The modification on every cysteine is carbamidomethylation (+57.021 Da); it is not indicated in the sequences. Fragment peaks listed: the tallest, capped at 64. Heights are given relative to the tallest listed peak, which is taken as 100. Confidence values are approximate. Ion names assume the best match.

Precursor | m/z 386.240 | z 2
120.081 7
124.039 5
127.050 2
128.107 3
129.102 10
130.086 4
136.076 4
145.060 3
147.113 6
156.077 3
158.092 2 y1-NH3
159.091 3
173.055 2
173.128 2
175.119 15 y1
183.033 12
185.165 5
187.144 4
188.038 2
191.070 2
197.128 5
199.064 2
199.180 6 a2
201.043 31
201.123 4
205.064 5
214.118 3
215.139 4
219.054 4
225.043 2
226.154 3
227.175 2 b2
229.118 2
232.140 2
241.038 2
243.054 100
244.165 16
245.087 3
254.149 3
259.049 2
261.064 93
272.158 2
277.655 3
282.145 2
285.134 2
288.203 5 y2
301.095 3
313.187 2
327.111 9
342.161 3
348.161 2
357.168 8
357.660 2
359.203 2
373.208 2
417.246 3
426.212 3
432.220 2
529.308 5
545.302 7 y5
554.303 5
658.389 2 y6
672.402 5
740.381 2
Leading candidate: IIDAALR - 60%
Measured neutral mass: 770.465 Da

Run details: Species sampled: Homo sapiens. Sample details: strain: MOLM-14; material: cells; genotype: NRAS G12C; extract: multiplexed kinase inhibitor bead enrichment. The peptides come from proteins digested with trypsin. For these measurements the instrument was Q Exactive HF and fragmentation was done by HCD.